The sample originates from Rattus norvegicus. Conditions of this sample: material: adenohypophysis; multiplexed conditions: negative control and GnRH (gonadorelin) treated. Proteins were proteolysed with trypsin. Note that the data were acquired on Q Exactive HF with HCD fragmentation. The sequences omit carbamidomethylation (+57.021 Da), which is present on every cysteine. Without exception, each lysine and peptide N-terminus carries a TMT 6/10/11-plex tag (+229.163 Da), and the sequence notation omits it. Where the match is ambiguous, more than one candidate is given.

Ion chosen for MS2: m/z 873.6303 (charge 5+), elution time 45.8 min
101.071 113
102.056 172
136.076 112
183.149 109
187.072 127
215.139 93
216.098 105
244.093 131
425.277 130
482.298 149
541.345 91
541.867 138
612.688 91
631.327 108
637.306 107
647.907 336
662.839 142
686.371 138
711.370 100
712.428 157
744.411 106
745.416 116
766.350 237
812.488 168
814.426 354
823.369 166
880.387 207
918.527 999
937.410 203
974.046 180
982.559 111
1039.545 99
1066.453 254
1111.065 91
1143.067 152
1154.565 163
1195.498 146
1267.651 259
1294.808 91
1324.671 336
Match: YDEEGGGEEDQDYDLSQLQQPDTVEPDAIKPVGIR (prob. 90%)
Chemical formula: C182[13C]8H293N45[15N]2O70; Monoisotopic mass: 4363.1021 Da; Precursor mass error: +3.0 ppm; Share of listed intensity explained: 63%; Backbone bonds with an ion: 14 of 34; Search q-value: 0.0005; Protein match: Cadherin-2 (Cdh2, Q9Z1Y3); Taxon: Rattus norvegicus; Precursor neutral mass: 4363.115 Da; Stretches of unproven order: Y1-E3, D10-Q19, P21-D22, T23-V24, P26-D27, A28-K30, P31-R35
Ion assignments:
  101.07 Imm-Q
  102.06 Imm-E
  136.08 Imm-Y
  187.07 int. EG
  216.10 int. SQ
  244.09 int. DQ
  541.35 y(5)
  541.87 y(8)(2+)
  612.69 y(15)(3+)
  637.31 b(3)
  647.91 y(10)(2+)
  712.43 y(11)(2+)
  766.35 b(4)
  812.49 y(13)(2+)
  823.37 b(5)
  880.39 b(6)
  918.53 y(15)(2+)
  937.41 b(7)
  974.05 y(16)-NH3(2+)
  982.56 y(16)(2+)
  1066.45 b(8)
  1195.50 b(9)
  1294.81 y(10)